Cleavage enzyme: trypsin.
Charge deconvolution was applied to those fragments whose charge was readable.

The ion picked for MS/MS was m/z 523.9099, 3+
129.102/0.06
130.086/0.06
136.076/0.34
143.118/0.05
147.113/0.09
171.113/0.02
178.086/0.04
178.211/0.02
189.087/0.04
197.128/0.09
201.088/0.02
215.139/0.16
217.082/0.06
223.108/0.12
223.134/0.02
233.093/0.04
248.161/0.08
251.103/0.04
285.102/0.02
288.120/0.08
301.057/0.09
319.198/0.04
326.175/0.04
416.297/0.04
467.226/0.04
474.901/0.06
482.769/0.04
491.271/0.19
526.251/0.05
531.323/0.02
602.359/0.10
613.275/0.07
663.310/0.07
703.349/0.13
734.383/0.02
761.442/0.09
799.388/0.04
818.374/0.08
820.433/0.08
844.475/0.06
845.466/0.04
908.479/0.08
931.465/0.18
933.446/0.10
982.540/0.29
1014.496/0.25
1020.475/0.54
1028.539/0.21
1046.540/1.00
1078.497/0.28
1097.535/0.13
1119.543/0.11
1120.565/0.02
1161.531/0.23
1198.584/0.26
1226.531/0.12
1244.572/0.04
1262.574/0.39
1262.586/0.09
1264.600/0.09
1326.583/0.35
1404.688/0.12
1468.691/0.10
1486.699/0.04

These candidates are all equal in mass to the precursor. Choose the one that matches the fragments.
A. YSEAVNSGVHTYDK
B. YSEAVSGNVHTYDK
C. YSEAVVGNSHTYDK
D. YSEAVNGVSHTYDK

Choose B, YSEAVSGNVHTYDK.

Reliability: very strong, 99%
Peak labels:
* 147.113 = y1+
* 526.251 = y4+
* 663.310 = y5+
* 933.446 = y8+
* 467.226 = y8++
* 1020.475 = y9+
* 1119.543 = y10+
* 251.103 = b2+
* 129.102 = y1-H2O+
* 130.086 = y1-NH3+
* 233.093 = b2-H2O+
* 223.108 = a2+
* 288.120 = int SEA
* 136.076 = Y immonium